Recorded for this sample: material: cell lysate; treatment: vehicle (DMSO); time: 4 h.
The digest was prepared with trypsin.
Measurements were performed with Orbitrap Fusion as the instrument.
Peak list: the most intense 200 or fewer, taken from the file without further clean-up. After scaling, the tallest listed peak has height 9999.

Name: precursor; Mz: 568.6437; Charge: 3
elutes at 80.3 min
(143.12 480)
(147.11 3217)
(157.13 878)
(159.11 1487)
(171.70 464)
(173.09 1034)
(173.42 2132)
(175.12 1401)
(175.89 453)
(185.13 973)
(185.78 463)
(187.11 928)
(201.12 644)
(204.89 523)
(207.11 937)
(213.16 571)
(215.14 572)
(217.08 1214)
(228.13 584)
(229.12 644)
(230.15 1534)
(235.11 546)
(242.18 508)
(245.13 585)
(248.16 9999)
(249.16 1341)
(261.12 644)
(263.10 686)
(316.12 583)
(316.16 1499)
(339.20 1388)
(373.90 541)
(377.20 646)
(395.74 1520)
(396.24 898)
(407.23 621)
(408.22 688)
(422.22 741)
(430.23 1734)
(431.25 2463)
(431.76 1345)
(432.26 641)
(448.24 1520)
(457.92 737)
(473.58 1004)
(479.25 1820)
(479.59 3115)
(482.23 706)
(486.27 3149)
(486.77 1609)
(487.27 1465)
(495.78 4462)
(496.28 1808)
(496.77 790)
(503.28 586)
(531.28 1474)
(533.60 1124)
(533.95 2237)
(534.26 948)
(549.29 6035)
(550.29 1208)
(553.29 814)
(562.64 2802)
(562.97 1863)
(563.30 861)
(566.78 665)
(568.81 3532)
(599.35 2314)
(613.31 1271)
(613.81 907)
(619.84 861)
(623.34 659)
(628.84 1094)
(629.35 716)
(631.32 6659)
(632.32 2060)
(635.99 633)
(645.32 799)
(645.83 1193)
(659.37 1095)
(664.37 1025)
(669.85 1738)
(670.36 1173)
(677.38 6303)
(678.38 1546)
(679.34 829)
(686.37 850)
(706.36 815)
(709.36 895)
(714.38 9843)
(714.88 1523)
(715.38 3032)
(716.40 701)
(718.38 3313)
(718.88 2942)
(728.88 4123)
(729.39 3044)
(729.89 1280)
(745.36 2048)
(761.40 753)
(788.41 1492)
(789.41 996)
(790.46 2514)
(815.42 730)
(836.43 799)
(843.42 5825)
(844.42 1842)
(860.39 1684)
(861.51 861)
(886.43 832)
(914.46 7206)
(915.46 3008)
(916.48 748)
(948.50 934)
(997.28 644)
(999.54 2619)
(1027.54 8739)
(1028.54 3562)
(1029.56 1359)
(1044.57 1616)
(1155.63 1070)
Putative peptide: SREIIDEALKTAETK - 0.99
PTMs: none
Formula: C72H126N20O27
Calculated mass: 1702.9101 Da
Residues whose order the peaks leave open: S1-I4
Peak identities: y1+ (147.11) | y2+ (248.16) | y3+ (377.20) | y4+ (448.24) | y5+ (549.29) | y6+ (677.38) | y6++ (339.20) | y7+ (790.46) | y7++ (395.74) | y8+ (861.51) | y8++ (431.25) | y9++ (495.78) | y10++ (553.29) | b4+ (486.27) | b5+ (599.35) | b6+ (714.38) | b7+ (843.42) | b7++ (422.22) | b8+ (914.46) | b9+ (1027.54) | b10+ (1155.63) | b11++ (628.84) | b12++ (664.37) | b13++ (728.88) | y2-H2O+ (230.15) | y4-H2O+ (430.23) | y5-H2O+ (531.28) | y6-H2O+ (659.37) | b11-H2O++ (619.84) | a9+ (999.54) | prec-H2O+++ (562.64) | internal AL-CO (157.13) | internal TA (173.09) | internal AL (185.13) | internal ID-CO (201.12) | internal ID (229.12) | internal LK (242.18) | y2+ isotope (249.16) | y7++ isotope (396.24) | y8++ isotope (431.76) | y8++ 2nd isotope (432.26) | b4+ isotope (487.27) | y9++ isotope (496.28) | y5+ isotope (550.29) | prec-H2O+++ isotope (562.97) | prec-H2O+++ 2nd isotope (563.30) | y6+ isotope (678.38) | b6+ isotope (715.38) | b13++ isotope (729.39) | b13++ 2nd isotope (729.89) | b7+ isotope (844.42) | b8+ isotope (915.46) | b9+ isotope (1028.54)